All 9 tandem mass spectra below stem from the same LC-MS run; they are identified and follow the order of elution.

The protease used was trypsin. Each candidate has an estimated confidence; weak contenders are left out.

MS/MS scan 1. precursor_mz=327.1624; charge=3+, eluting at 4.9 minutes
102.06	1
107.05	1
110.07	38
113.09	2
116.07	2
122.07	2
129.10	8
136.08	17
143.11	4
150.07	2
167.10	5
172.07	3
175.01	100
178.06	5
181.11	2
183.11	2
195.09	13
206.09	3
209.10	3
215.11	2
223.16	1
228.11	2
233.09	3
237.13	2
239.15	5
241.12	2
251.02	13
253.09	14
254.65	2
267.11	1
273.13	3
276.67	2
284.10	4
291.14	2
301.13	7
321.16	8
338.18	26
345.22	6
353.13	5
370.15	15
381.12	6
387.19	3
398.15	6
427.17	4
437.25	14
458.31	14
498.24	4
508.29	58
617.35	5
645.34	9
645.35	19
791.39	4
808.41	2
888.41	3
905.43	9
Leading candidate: GNYHAVYR (confidence 99%)
Ions assigned:
Imm-H: 110.07
Imm-Y: 136.08
b(2): 172.07
internal-HA-CO: 181.11
internal-HA: 209.10
internal-YH-CO: 273.13
internal-YH: 301.13
y(2): 338.18
y(3): 437.25
y(4): 508.29
y(5): 645.35
y(6)-NH3: 791.39
y(6): 808.41
y(7)-NH3: 905.43

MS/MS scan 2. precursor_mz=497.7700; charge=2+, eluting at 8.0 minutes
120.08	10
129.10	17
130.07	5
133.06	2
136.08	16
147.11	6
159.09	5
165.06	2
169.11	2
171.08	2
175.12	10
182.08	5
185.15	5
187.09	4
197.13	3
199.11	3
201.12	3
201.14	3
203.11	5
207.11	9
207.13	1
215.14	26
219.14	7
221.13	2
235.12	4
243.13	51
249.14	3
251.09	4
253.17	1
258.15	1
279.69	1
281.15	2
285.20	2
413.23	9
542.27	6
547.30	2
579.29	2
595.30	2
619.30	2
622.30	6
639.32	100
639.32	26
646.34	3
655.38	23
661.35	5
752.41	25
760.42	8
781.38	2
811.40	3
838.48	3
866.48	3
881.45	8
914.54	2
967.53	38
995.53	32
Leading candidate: LEIPETHR (confidence 99%)
Ions assigned:
y(1): 175.12
a(2): 215.14
b(2): 243.13
y(3): 413.23
y(4): 542.27
y(5)-NH3: 622.30
y(5): 639.32
y(6): 752.41
y(7): 881.45

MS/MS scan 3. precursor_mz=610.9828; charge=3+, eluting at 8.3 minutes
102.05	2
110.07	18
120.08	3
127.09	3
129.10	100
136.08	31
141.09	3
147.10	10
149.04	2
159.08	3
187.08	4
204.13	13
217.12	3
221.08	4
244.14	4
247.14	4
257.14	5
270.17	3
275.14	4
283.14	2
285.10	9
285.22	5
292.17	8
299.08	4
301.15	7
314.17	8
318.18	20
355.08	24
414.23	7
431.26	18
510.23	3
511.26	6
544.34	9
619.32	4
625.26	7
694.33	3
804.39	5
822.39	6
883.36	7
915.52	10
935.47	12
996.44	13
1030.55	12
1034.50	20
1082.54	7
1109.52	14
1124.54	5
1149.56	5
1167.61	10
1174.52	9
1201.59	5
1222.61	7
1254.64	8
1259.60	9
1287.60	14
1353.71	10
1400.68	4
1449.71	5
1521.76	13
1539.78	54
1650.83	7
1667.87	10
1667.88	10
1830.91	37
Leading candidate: YKGEVSHDGSNLIINGK (confidence 99%)
Ions assigned:
Imm-E: 102.05
Imm-H: 110.07
y(1)-H2O: 129.10
Imm-Y: 136.08
y(2): 204.13
b(2)-NH3: 275.14
b(2): 292.17
y(3)-NH3: 301.15
y(3): 318.18
y(4): 431.26
y(12)-NH3²⁺: 619.32
y(9): 915.52
y(10): 1030.55
y(11): 1167.61
b(11): 1174.52
y(12): 1254.64
a(12): 1259.60
b(12): 1287.60
y(13): 1353.71
b(13): 1400.68
y(15)-H2O: 1521.76
y(15): 1539.78
y(16)-NH3: 1650.83
y(16): 1667.87

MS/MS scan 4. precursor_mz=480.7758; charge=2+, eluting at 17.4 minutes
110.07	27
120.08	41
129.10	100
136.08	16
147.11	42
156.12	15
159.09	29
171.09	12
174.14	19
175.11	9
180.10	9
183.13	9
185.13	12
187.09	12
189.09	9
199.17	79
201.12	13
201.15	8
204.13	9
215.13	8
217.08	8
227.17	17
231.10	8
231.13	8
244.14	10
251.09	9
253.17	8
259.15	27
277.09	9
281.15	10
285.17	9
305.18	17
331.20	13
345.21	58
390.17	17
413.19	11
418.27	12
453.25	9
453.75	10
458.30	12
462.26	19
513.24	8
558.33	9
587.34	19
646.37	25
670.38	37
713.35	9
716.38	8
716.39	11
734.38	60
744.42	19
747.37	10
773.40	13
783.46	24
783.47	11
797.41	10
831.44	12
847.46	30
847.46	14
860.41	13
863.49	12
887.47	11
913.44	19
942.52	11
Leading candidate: ILM[Oxidation]ELPTK (confidence 99%)
Ions assigned:
y(1): 147.11
b(2): 227.17
y(2)-NH3: 231.13
y(5)-H2O²⁺: 285.17
y(3): 345.21
internal-LM[Oxidation]E: 390.17
y(4): 458.30
y(5): 587.34
y(6)-CH4SO: 670.38
y(6): 734.38
y(7)-CH4SO: 783.46
y(7): 847.46

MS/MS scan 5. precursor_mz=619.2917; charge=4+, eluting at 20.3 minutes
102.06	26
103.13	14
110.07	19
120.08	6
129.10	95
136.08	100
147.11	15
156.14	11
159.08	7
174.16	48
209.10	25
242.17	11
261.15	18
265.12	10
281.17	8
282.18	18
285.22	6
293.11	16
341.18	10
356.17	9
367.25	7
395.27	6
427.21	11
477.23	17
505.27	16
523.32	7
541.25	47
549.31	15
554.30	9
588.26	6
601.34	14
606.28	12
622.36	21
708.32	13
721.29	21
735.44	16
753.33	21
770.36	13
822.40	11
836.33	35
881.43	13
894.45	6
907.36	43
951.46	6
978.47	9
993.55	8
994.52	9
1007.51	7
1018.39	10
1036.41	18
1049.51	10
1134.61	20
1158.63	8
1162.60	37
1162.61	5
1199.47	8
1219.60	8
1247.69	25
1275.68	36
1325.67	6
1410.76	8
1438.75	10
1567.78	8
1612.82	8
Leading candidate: HAFANPDKPALIYEADDESENK (confidence 99%)
Ions assigned:
Imm-H: 110.07
Imm-F: 120.08
y(1)-H2O: 129.10
Imm-Y: 136.08
b(2): 209.10
y(2): 261.15
internal-YE-CO: 265.12
internal-PAL: 282.18
internal-YE: 293.11
internal-PDK: 341.18
b(3): 356.17
internal-PALI: 395.27
b(4): 427.21
y(4): 477.23
b(5): 541.25
y(5)-H2O: 588.26
y(5): 606.28
internal-PDKPAL: 622.36
y(6): 721.29
b(7): 753.33
y(7): 836.33
b(8): 881.43
y(8): 907.36
b(9): 978.47
y(9)-H2O: 1018.39
y(9): 1036.41
b(10): 1049.51
a(11): 1134.61
b(11): 1162.60
y(10): 1199.47
a(12): 1247.69
b(12): 1275.68
a(13): 1410.76
b(13): 1438.75
b(14): 1567.78

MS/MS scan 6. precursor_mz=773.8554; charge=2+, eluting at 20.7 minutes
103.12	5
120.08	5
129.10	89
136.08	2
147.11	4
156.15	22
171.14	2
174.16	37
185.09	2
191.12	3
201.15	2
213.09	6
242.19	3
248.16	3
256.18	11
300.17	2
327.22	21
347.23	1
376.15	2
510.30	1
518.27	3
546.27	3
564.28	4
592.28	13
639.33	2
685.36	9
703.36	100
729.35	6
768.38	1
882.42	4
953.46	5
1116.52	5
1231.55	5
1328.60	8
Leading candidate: FAPDYANEEYVTK (confidence 90%)
Ions assigned:
Imm-F: 120.08
y(1)-H2O: 129.10
Imm-Y: 136.08
y(1): 147.11
a(2): 191.12
y(2): 248.16
y(3): 347.23
y(4): 510.30
y(5): 639.33
y(6): 768.38
y(7): 882.42
y(8): 953.46
y(9): 1116.52
y(10): 1231.55
y(11): 1328.60

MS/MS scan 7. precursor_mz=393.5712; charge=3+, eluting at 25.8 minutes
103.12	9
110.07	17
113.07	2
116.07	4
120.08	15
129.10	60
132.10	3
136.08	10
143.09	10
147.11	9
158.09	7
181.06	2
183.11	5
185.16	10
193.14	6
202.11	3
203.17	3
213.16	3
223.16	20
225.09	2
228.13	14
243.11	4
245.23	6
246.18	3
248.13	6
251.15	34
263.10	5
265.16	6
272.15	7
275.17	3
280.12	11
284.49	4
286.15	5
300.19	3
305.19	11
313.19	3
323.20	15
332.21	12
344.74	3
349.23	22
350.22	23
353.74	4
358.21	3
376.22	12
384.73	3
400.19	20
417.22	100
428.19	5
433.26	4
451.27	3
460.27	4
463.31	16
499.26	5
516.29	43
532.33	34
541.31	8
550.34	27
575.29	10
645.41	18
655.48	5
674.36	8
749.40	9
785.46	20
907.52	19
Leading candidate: HIVISLVNGAR (confidence 99%)
Ions assigned:
Imm-H: 110.07
y(1)-NH3: 158.09
internal-IV-CO: 185.16
internal-IV: 213.16
a(2): 223.16
internal-NGA: 243.11
b(2): 251.15
y(3)-NH3: 286.15
internal-VIS: 300.19
b(6)²⁺: 332.21
b(3): 350.22
y(4)-NH3: 400.19
y(4): 417.22
b(4): 463.31
y(5)-NH3: 499.26
y(5): 516.29
b(5)-H2O: 532.33
b(5): 550.34
b(6)-H2O: 645.41

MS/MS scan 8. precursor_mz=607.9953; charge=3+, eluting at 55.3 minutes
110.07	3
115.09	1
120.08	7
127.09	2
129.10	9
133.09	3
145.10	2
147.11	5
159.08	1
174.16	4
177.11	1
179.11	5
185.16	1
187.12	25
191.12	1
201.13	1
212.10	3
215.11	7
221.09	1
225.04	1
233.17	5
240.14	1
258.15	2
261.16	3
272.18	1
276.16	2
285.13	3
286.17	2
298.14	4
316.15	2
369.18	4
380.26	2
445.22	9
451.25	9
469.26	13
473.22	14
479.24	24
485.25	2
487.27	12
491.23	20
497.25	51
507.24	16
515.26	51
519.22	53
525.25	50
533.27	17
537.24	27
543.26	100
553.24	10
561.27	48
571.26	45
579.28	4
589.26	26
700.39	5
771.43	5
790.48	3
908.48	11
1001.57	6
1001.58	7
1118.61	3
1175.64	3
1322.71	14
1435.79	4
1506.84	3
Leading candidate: DVTAIFGPIHAPDVIEK (confidence 90%)
Ions assigned:
Imm-H: 110.07
Imm-F: 120.08
y(1)-H2O: 129.10
y(1): 147.11
y(2)-H2O: 258.15
y(2): 276.16
b(3)-H2O: 298.14
b(3): 316.15
b(4)-H2O: 369.18
y(6): 700.39
y(7): 771.43
y(8): 908.48
y(10): 1118.61
y(11): 1175.64
y(12): 1322.71
y(13): 1435.79
y(14): 1506.84

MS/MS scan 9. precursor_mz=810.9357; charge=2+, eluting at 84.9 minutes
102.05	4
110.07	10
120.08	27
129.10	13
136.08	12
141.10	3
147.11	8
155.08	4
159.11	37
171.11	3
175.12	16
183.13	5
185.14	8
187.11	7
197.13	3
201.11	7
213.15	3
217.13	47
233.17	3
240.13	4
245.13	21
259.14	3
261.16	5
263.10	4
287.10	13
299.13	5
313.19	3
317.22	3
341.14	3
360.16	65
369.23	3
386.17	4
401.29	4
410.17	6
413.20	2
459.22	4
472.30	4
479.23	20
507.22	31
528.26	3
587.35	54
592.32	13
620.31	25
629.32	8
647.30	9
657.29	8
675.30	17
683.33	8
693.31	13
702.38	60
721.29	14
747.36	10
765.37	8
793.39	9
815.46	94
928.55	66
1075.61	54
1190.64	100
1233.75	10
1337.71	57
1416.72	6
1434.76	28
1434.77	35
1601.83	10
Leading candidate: SVPFDFLIDGELLR (confidence 99%)
Ions assigned:
Imm-E: 102.05
Imm-F: 120.08
y(1): 175.12
b(2): 187.11
internal-VP: 197.13
internal-PF-CO: 217.13
internal-FL-CO: 233.17
internal-PF: 245.13
internal-FL: 261.16
internal-FD: 263.10
internal-PFD: 360.16
y(3): 401.29
internal-FDF: 410.17
internal-VPFD: 459.22
internal-PFDF: 507.22
y(5): 587.35
internal-PFDFL: 620.31
y(6): 702.38
y(7): 815.46
y(8): 928.55
y(9): 1075.61
y(10): 1190.64
y(11): 1337.71
y(12): 1434.76